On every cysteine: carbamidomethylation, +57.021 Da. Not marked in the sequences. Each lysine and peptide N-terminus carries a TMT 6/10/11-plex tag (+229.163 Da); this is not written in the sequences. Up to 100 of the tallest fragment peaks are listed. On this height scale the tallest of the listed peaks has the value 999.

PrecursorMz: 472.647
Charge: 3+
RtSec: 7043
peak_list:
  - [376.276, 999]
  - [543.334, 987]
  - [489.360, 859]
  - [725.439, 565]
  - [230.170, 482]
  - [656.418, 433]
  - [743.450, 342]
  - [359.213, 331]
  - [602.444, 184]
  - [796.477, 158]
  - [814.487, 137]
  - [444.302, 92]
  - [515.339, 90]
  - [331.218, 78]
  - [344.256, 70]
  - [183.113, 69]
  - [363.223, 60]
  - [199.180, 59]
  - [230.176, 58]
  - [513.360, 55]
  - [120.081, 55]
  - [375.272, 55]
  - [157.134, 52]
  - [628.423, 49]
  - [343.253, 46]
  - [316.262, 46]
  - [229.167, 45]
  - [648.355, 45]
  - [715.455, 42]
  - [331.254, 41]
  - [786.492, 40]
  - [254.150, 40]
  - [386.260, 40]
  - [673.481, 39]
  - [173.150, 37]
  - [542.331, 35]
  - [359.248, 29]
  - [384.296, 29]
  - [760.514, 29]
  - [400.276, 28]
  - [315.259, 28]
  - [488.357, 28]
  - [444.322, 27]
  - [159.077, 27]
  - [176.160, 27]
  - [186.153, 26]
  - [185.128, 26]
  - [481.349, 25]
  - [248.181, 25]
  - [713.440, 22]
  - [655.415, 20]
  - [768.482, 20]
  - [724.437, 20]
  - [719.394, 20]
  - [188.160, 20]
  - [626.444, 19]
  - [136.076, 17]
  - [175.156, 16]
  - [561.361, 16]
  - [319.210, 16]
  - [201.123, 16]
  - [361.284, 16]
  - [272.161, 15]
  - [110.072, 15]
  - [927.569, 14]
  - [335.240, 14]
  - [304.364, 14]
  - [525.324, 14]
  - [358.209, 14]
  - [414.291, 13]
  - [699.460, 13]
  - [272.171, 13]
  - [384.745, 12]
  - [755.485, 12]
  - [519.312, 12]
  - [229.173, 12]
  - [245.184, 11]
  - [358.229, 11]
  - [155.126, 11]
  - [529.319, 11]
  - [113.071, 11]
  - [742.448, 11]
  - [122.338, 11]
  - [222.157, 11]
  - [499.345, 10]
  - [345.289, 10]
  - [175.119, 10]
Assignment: ELALSALLK
Est. probability: 0.99
Mods: only the fixed ones | Molecular formula: C60[13C]8H120N12[15N]2O17 | Theoretical neutral mass: 1414.9165 Da | Explained intensity: 81% | Cleavages seen: 7 of 8 | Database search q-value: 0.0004 | Protein match: Nucleolar complex protein 4 homolog (NOC4L, Q9BVI4) | Neutral mass: 1414.919 Da | Stretches of unproven order: L2-A3
Fragment ions:
157.134,internal LA-CO
159.077,internal SA
183.113,internal LS-H2O
185.128,internal LA
201.123,internal LS
230.170,whole tag
245.184,y2++
254.150,internal ALS-H2O
272.161,internal ALS
331.218,a1
359.213,b1
359.248,y1-NH3
376.276,y1
444.302,a2
489.360,y2
515.339,a3
525.324,b3-H2O
543.334,b3
602.444,y3
628.423,a4
656.418,b4
673.481,y4
715.455,a5
725.439,b5-H2O
743.450,b5
760.514,y5
786.492,a6
796.477,b6-H2O
814.487,b6
927.569,b7

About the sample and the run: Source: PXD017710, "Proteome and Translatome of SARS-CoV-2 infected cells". Taxon: Homo sapiens. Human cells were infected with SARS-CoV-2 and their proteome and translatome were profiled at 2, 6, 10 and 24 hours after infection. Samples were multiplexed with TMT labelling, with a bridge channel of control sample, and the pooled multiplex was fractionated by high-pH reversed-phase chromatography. Recorded for this sample: run type: fraction series; material: cells; fraction: 7. Proteins were digested with trypsin. Spectra were recorded on Q Exactive HF using HCD fragmentation.